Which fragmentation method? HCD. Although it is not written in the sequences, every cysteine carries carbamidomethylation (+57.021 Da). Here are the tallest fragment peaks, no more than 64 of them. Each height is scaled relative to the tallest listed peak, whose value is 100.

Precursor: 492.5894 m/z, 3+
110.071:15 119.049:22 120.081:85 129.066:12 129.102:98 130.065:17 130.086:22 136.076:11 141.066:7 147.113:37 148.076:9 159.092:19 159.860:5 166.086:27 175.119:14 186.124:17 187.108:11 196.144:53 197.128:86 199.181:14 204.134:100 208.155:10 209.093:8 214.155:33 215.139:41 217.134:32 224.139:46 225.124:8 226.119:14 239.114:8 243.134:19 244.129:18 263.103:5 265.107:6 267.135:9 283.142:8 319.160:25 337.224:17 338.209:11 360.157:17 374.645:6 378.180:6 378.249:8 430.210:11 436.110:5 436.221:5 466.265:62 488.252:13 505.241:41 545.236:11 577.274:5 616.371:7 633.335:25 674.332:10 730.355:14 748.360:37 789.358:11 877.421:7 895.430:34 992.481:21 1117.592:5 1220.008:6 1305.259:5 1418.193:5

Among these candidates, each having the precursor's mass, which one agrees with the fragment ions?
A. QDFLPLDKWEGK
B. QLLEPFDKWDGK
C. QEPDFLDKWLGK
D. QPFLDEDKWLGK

Candidate B, QLLEPFDKWDGK.

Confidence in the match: high, 99%
Annotated peaks: F immonium 120.08 | y1-H2O 129.10 | y1-NH3 130.09 | y1 147.11 | W immonium 159.09 | y2-H2O 186.12 | y2-NH3 187.11 | y2 204.13 | a2 214.16 | internal LE-CO 215.14 | b2-H2O 224.14 | b2-NH3 225.12 | internal LE 243.13 | internal DK 244.13 | internal FD 263.10 | y3 319.16 | b3-H2O 337.22 | b3-NH3 338.21 | internal PFD 360.16 | internal DKW 430.21 | b4-H2O 466.27 | internal PFDK 488.25 | y4 505.24 | internal DKWD 545.24 | internal FDKW 577.27 | y5 633.34 | internal PFDKW 674.33 | y6-H2O 730.36 | y6 748.36 | internal PFDKWD 789.36 | y7-H2O 877.42 | y7 895.43 | y8 992.48